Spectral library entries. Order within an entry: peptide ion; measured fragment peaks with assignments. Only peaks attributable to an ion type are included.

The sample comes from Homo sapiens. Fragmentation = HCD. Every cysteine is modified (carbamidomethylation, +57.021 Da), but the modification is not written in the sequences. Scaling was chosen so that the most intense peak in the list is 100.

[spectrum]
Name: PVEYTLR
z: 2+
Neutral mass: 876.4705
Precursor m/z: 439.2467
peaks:
mz: 136.08 intensity: 6 annotation: immonium Y
mz: 158.09 intensity: 2 annotation: y1-NH3+
mz: 169.13 intensity: 66 annotation: a2+
mz: 175.12 intensity: 13 annotation: y1+
mz: 197.13 intensity: 20 annotation: b2+
mz: 215.14 intensity: 2 annotation: internal TL
mz: 271.18 intensity: 3 annotation: y2-NH3+
mz: 288.21 intensity: 2 annotation: y2+
mz: 326.17 intensity: 6 annotation: b3+
mz: 372.23 intensity: 2 annotation: y3-NH3+
mz: 389.25 intensity: 5 annotation: y3+
mz: 489.24 intensity: 1 annotation: b4+
mz: 552.32 intensity: 26 annotation: y4+
mz: 663.35 intensity: 8 annotation: y5-H2O+
mz: 681.36 intensity: 100 annotation: y5+
mz: 780.43 intensity: 50 annotation: y6+
Certainty: 0.99

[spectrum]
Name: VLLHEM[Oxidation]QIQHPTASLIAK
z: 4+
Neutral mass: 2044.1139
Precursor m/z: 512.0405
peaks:
mz: 110.07 intensity: 81 annotation: immonium H
mz: 129.10 intensity: 63 annotation: y1-H2O+
mz: 130.09 intensity: 31 annotation: y1-NH3+
mz: 147.11 intensity: 53 annotation: y1+
mz: 185.17 intensity: 98 annotation: a2+
mz: 199.18 intensity: 60 annotation: internal LL-CO
mz: 213.16 intensity: 21 annotation: b2+
mz: 218.15 intensity: 45 annotation: y2+
mz: 223.16 intensity: 11 annotation: internal LH-CO
mz: 227.18 intensity: 30 annotation: internal LL
mz: 251.15 intensity: 48 annotation: internal LH
mz: 331.24 intensity: 13 annotation: y3+
mz: 364.24 intensity: 15 annotation: internal LLH
mz: 380.19 intensity: 15 annotation: internal LHE
mz: 400.75 intensity: 49 annotation: y8++
mz: 469.28 intensity: 17 annotation: y9++
mz: 573.97 intensity: 76 annotation: y15+++
mz: 602.39 intensity: 12 annotation: y6+
mz: 611.67 intensity: 55 annotation: y16+++
mz: 649.36 intensity: 40 annotation: y17+++
mz: 703.44 intensity: 23 annotation: y7+
mz: 759.92 intensity: 21 annotation: y14-CH4SO++
mz: 782.92 intensity: 13 annotation: y14-H2O++
mz: 791.92 intensity: 32 annotation: y14++
mz: 792.42 intensity: 34 annotation: y14++ 13C
mz: 800.50 intensity: 100 annotation: y8+
mz: 937.56 intensity: 19 annotation: y9+
Certainty: 0.99

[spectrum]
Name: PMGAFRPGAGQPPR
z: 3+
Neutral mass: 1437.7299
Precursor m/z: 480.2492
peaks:
mz: 112.09 intensity: 1 annotation: immonium R-NH3
mz: 120.08 intensity: 4 annotation: immonium F
mz: 175.12 intensity: 3 annotation: y1+
mz: 189.07 intensity: 1 annotation: internal MG
mz: 201.11 intensity: 22 annotation: a2+
mz: 229.10 intensity: 5 annotation: b2+
mz: 255.15 intensity: 3 annotation: y2-NH3+
mz: 260.11 intensity: 2 annotation: internal MGA
mz: 286.12 intensity: 2 annotation: b3+
mz: 352.20 intensity: 7 annotation: y3-NH3+
mz: 369.22 intensity: 5 annotation: y3+
mz: 390.21 intensity: 3 annotation: y8++
mz: 432.24 intensity: 4 annotation: internal GAFR
mz: 459.75 intensity: 2 annotation: y9-NH3++
mz: 468.26 intensity: 2 annotation: y9++
mz: 541.80 intensity: 5 annotation: y10++
mz: 554.30 intensity: 2 annotation: y5+
mz: 577.32 intensity: 5 annotation: y11++
mz: 597.31 intensity: 2 annotation: y12-NH3++
mz: 597.82 intensity: 2 annotation: y12-NH3++ 13C
mz: 605.82 intensity: 100 annotation: y12++
mz: 662.83 intensity: 3 annotation: y13-NH3++
mz: 671.34 intensity: 86 annotation: y13++
mz: 682.37 intensity: 2 annotation: y7+
mz: 762.39 intensity: 1 annotation: y8-NH3+
mz: 779.41 intensity: 23 annotation: y8+
mz: 918.49 intensity: 2 annotation: y9-NH3+
Certainty: 0.99

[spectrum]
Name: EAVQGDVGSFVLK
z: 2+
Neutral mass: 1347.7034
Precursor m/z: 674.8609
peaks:
mz: 130.09 intensity: 4 annotation: y1-NH3+
mz: 147.11 intensity: 22 annotation: y1+
mz: 173.09 intensity: 13 annotation: a2+
mz: 183.08 intensity: 6 annotation: b2-H2O+
mz: 201.09 intensity: 67 annotation: b2+
mz: 228.13 intensity: 34 annotation: internal VQ
mz: 260.20 intensity: 23 annotation: y2+
mz: 282.15 intensity: 31 annotation: b3-H2O+
mz: 299.17 intensity: 15 annotation: internal AVQ
mz: 300.16 intensity: 32 annotation: b3+
mz: 301.12 intensity: 6 annotation: internal QGD
mz: 317.18 intensity: 3 annotation: y6-NH3++
mz: 359.27 intensity: 5 annotation: y3+
mz: 400.18 intensity: 4 annotation: internal VQGD
mz: 410.21 intensity: 4 annotation: b4-H2O+
mz: 428.22 intensity: 13 annotation: b4+
mz: 467.23 intensity: 6 annotation: b5-H2O+
mz: 506.33 intensity: 4 annotation: y4+
mz: 516.28 intensity: 21 annotation: y10-H2O++
mz: 525.29 intensity: 20 annotation: y10++
mz: 566.31 intensity: 5 annotation: y11-NH3++
mz: 574.82 intensity: 27 annotation: y11++
mz: 582.26 intensity: 11 annotation: b6-H2O+
mz: 650.39 intensity: 43 annotation: y6+
mz: 681.32 intensity: 5 annotation: b7-H2O+
mz: 749.46 intensity: 17 annotation: y7+
mz: 864.48 intensity: 16 annotation: y8+
mz: 921.51 intensity: 100 annotation: y9+
mz: 1032.54 intensity: 24 annotation: y10-NH3+
mz: 1049.57 intensity: 37 annotation: y10+
mz: 1148.63 intensity: 6 annotation: y11+
Certainty: 0.99